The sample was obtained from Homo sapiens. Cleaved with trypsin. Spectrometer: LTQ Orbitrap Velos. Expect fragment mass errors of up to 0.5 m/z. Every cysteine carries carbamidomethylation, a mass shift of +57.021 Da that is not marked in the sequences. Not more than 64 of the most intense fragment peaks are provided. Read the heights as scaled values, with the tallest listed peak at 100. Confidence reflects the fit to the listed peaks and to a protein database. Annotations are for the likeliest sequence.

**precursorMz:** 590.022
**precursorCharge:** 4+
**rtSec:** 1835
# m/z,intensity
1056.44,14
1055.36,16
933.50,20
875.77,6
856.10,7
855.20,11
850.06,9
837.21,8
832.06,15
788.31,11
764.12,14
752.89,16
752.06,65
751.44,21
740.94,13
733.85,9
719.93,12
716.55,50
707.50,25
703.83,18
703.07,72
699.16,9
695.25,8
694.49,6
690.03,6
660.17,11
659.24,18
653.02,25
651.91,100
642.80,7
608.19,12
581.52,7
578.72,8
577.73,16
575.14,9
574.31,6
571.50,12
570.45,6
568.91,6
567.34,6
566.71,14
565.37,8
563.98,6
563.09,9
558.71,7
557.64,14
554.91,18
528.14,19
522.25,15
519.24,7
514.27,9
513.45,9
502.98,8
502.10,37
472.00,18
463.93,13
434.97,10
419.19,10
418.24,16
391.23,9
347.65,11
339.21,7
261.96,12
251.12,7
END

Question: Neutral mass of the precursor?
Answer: 2356.059 Da, calculated as (m/z − 1.00728) × 4.

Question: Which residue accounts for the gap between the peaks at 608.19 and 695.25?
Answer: For a gap of 87.06, the match is serine (S), with residue mass 87.03.

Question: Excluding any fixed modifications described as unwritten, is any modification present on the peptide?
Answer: No, there is none to report.

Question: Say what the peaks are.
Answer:
- y3+, 391.23
- y4+, 522.25
- y5+, 659.24
- y6+, 788.31
- y11++, 651.91
- y11+++, 434.97
- y12++, 716.55
- y13++, 752.06
- y14++, 832.06
- y18+++, 703.07
- y19+++, 740.94
- b2+, 251.12
- b5+, 608.19
- b6+, 695.25
- b7+, 855.20
- b8++, 463.93
- b9+, 1055.36
- b9++, 528.14
- b15++, 850.06
- y11-H2O++, 642.80
- b7-H2O+, 837.21
- y2+ or y4++, 261.96
- b7+ 13C, 856.10

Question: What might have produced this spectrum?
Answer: HILEDSCAELGESKEHMESR - 0.99

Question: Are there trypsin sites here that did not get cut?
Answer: The count is 1, after K14.

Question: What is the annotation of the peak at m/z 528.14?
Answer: For m/z 528.14, the assignment is b9++: the first 9 residues (HILEDSCAE), charge 2+.